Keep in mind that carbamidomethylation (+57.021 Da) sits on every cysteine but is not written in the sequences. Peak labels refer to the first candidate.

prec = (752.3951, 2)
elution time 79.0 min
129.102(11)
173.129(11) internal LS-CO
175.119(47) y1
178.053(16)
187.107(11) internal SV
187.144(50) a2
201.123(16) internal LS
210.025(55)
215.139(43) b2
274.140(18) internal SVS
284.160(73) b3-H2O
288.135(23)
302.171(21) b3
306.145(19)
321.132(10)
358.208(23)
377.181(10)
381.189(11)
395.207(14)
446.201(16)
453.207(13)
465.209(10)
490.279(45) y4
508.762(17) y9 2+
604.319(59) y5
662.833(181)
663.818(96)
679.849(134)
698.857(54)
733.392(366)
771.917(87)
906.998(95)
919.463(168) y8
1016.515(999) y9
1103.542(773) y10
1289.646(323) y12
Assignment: TLSVSPSVENPAFR (0.99)
Formula: C66H106N18O22 | Monoisotopic mass: 1502.7729 Da | Precursor mass error: +1.8 ppm | Bond coverage: 8 of 13 | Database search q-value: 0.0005 | Taxon: Chlamydomonas reinhardtii | Order not fixed by the main ion series: T1-L2, S7-E9, P11-F13

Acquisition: The biological source of the sample is Chlamydomonas reinhardtii. Sample conditions: material: isolated lipid droplets; treatment: nitrogen starvation; genotype: abhd1-2 knockout. The protease here was trypsin. Run on Q Exactive HF.